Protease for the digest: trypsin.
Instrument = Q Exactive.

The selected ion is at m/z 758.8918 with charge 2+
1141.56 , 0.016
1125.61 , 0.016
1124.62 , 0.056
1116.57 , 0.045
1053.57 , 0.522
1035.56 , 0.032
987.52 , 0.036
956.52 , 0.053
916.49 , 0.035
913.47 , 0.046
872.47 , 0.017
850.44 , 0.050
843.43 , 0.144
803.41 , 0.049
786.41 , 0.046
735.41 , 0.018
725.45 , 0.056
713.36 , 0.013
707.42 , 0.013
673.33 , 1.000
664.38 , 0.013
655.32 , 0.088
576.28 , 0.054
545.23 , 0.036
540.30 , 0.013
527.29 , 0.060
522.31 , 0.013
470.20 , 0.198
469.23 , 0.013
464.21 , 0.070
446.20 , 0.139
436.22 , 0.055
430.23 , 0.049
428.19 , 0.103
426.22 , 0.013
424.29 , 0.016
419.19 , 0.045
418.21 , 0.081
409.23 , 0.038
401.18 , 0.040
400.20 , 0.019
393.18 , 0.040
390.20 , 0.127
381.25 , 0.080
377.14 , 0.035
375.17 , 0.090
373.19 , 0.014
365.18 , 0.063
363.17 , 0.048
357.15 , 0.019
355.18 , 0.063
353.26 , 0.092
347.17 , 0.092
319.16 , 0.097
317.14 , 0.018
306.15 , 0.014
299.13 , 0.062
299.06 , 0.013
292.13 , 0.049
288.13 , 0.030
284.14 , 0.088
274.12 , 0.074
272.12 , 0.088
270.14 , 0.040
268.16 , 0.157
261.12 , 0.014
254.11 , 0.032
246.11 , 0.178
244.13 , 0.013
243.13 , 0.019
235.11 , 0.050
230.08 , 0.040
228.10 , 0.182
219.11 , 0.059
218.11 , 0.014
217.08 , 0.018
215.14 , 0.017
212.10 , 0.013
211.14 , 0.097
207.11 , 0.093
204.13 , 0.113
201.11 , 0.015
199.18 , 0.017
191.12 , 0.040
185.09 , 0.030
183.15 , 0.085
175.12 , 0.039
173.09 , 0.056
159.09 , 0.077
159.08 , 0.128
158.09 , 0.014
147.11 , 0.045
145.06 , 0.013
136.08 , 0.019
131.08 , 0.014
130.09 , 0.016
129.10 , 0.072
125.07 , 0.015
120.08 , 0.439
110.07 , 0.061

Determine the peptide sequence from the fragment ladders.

For precursor m/z 758.8918 and charge 2+: neutral mass 1515.769 Da.

We read the y series from the C-terminus, starting from water plus a proton (19.018):
y1 147.11: +128.09 = K
y2 204.13: +57.02 = G
y3 319.16: +115.03 = D
y4 390.20: +71.04 = A
y5 576.28: +186.08 = W
y6 673.33: +97.05 = P
y7 786.41: +113.08 = L/I
y8 843.43: +57.02 = G
y9 956.52: +113.09 = L/I
y10 1053.57: +97.05 = P
y11 1124.62: +71.05 = A
How far from the last y ion to MH+? 392.16 = an unresolved gap

We read the b series from the N-terminus, starting from a proton (1.007):
b2 159.08: +158.07 = a gap that may be A + S, or G + T (this step gives no order)
b3 246.11: +87.03 = S
b4 393.18: +147.07 = F
b5 464.21: +71.03 = A

What the steps support is [gap 158.07]SFAPLGLPWADGK; they leave the rest open. Leu and Ile weigh the same, so both are written L.

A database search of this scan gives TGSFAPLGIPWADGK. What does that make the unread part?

158.07 Da is TG, whose residues add up to 158.069.
Its calculated mass is 1515.772 Da, and the precursor gives 1515.769.

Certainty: 99%
What each peak is:
mz,ion
673.33,y6
1053.57,y10
120.08,immonium F
470.20,int(PWAD)
228.10,b3-H2O
246.11,b3
268.16,int(PLG)
843.43,y8
446.20,b5-H2O
159.08,b2
390.20,y4
204.13,y2
319.16,y3
211.14,int(PL)
207.11,int(SF-CO)
375.17,b4-H2O
655.32,y6-H2O
284.14,int(PW)
183.15,int(PL-CO)
381.25,int(PLGI)
159.09,immonium W
274.12,int(GSF-H2O)
129.10,y1-H2O
464.21,b5
355.18,int(PWA)
365.18,a4
527.29,y10++
219.11,int(FA)
1124.62,y11
436.22,a5
576.28,y5
956.52,y9
235.11,int(SF)
292.13,int(GSF)
363.17,int(GSFA)
786.41,y7
147.11,y1
393.18,b4
191.12,int(FA-CO)
1035.56,y10-H2O
288.13,int(SFA-H2O)
130.09,y1-NH3
306.15,int(SFA)
218.11,a3
131.08,a2
664.38,int(PLGIPW)
713.36,b8-H2O
145.06,int(GS)